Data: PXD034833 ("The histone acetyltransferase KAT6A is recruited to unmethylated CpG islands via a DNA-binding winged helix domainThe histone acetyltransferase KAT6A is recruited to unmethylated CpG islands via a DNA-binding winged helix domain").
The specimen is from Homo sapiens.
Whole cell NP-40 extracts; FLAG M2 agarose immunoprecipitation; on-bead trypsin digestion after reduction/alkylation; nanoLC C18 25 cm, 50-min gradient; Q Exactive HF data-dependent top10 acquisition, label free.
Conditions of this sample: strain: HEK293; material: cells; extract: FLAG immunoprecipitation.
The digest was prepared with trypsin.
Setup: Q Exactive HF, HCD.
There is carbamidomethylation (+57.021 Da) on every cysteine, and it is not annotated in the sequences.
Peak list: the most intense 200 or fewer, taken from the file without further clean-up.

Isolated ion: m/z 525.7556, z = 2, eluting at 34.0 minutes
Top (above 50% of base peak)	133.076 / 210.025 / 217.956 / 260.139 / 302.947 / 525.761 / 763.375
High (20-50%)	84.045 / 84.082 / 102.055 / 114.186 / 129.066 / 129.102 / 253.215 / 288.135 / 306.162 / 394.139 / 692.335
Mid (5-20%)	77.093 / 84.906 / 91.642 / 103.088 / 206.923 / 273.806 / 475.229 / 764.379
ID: TWAEKEMR - secure, 99%
Molecular formula: C45H71N13O14S
Calculated mass: 1049.4964 Da
Protein match: Serine/threonine-protein kinase RIO1 (RIOK1, Q9BRS2)
Residues: 245-252
Organism: Homo sapiens
Measured neutral mass: 1049.497 Da
Annotation: y2 +MR = 306.16, y5 +EKE = 692.34, y6 +A = 763.38, y7²⁺ +W = 475.23, b2 +TW = 288.14, a2 = 260.14, immonium E-H2O = 84.05, immonium K-NH3 = 84.08, immonium E = 102.06, y6 13C = 764.38